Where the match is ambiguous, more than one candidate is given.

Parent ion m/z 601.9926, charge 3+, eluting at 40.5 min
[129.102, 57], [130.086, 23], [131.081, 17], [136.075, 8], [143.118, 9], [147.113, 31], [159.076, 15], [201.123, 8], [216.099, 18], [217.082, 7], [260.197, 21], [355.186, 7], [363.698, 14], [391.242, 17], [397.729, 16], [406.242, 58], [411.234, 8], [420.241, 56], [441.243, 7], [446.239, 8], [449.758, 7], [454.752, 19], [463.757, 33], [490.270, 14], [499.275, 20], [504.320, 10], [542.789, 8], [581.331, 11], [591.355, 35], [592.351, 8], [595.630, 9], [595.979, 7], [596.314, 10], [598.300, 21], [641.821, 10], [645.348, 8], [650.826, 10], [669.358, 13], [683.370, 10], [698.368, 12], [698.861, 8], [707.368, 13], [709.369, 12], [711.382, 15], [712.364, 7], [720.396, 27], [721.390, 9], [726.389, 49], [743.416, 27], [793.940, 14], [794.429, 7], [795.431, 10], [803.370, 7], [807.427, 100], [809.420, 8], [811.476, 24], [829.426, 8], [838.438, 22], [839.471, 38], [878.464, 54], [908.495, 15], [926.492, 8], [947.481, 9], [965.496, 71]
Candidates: {"KPRGTEGLSASESLMLK": 0.99}
Mods: none
Molecular formula: C76H134N22O26S
Precursor mass error: -0.0 ppm
Intensity explained: 75%
Bonds covered: 11 of 16
Neutral mass: 1802.956 Da
Order not shown by the fragments: P2-G7
Assignments:
807.43 y7
965.50 y9
129.10 y1-18
420.24 b8^2+
878.46 y8
726.39 b7
839.47 b8
591.36 y5
463.76 b9^2+
147.11 y1
720.40 y6
811.48 a8
130.09 y1-17
838.44 y16^2+
260.20 y2
598.30 b12-18^2+
499.28 b10^2+
454.75 b9-18^2+
391.24 y3
131.08 internal GT-28
159.08 internal GT
908.50 b9-18
490.27 b10-18^2+
363.70 b7^2+
707.37 b14^2+
698.37 b14-18^2+
709.37 b7-17
641.82 b13-18^2+
504.32 y4
596.31 prec-17^3+
650.83 b13^2+
947.48 y9-18
542.79 b11^2+
411.23 b8-18^2+
698.86 b14-17^2+
829.43 b16^2+
201.12 internal LS
355.19 b7-17^2+
217.08 internal SE

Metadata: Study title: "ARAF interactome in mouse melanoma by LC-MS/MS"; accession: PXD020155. Sample from Mus musculus. Protein digestion was performed with trypsin. These are HCD spectra acquired on Q Exactive HF-X.